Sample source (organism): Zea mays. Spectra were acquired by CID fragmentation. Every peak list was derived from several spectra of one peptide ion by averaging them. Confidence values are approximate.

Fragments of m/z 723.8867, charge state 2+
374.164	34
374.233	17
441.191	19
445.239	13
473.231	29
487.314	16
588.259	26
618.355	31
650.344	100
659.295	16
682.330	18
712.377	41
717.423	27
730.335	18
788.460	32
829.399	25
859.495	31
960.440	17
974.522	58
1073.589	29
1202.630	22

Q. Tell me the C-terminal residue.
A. Lysine (K)

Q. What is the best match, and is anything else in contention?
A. FPEVDAAVMIQVK 0.99

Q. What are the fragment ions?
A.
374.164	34 b3+
374.233	17 y3+
441.191	19 int(PEVD)
445.239	13 a4+
473.231	29 b4+
487.314	16 y4+
588.259	26 b5+
618.355	31 y5+
650.344	100 y12++
659.295	16 b6+
682.330	18 n/a
712.377	41 n/a
717.423	27 y6+
730.335	18 b7+
788.460	32 y7+
829.399	25 b8+
859.495	31 y8+
960.440	17 b9+
974.522	58 y9+
1073.589	29 y10+
1202.630	22 y11+

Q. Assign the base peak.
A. The peak at m/z 650.344 is the ion y12++, which here means the last 12 residues (PEVDAAVMIQVK), charge 2+.

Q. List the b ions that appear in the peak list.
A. b3, b4, b5, b6, b7, b8 and b9.

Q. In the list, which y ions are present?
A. y3, y4, y5, y6, y7, y8, y9, y10, y11 and y12.

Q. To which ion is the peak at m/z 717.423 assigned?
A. The peak at m/z 717.423 is the ion y6+, which here means the last 6 residues (VMIQVK), charge 1+.